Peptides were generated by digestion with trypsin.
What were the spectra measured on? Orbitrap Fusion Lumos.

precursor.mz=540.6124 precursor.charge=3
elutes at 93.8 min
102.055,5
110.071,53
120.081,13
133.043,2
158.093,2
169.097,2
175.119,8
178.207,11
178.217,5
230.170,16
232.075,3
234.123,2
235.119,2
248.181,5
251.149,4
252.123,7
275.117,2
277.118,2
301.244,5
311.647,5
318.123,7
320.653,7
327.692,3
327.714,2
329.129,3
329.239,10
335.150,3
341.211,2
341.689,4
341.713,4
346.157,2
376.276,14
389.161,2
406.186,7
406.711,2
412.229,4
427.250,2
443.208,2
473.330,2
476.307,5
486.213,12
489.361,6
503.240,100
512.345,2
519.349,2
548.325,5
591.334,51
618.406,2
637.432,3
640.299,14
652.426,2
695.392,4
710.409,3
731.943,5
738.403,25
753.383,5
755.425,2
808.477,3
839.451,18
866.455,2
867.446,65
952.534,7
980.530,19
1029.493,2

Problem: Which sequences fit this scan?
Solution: [TMT6plex]-VFDFELHPAC[Carbamidomethyl]R [0.99]

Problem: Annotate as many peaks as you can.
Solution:
102.055 → Imm-E
110.071 → Imm-H
120.081 → Imm-F
133.043 → Imm-C(cam)
158.093 → y1-NH3+
169.097 → internal PA
175.119 → y1+
230.170 → tag ion
232.075 → internal AC[Carbamidomethyl]
235.119 → internal HP
251.149 → internal LH
252.123 → y4++
277.118 → internal FE
301.244 → a1+
318.123 → y2-NH3+
320.653 → y5++
329.129 → internal PAC[Carbamidomethyl]
329.239 → b1+
335.150 → y2+
389.161 → y3-NH3+
406.186 → y3+
476.307 → b2+
486.213 → y4-NH3+
503.240 → y4+
591.334 → b3+
640.299 → y5+
710.409 → a4+
738.403 → b4+
753.383 → y6+
839.451 → a5+
867.446 → b5+
952.534 → a6+
980.530 → b6+
1029.493 → y8+